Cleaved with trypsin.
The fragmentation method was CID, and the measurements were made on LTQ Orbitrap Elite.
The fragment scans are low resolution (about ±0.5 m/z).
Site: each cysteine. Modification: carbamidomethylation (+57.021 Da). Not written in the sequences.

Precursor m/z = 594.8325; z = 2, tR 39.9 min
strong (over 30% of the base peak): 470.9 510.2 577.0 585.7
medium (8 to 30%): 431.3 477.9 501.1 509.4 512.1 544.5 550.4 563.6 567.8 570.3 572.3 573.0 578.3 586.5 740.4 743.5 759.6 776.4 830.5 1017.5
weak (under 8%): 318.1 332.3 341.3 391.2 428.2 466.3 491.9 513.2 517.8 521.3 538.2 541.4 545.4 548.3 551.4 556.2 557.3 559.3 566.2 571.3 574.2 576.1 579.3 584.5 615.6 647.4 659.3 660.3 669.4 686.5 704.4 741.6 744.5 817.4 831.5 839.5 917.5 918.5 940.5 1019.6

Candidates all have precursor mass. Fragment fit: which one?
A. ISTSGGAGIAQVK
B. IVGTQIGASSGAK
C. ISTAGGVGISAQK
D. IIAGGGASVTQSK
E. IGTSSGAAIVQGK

Choice E (IGTSSGAAIVQGK).

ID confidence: 0.99
Labelled peaks: 332.3 is y3, 341.3 is b4-H2O, 428.2 is b5-H2O, 431.3 is y4, 510.2 is y11^2, 544.5 is y5, 545.4 is y5+i, 556.2 is b7-H2O, 585.7 is parent-H2O^2, 669.4 is y7-NH3, 686.5 is y7, 740.4 is b9-H2O, 741.6 is b9-H2O+i, 743.5 is y8, 744.5 is y8+i, 830.5 is y9, 831.5 is y9+i, 839.5 is b10-H2O, 917.5 is y10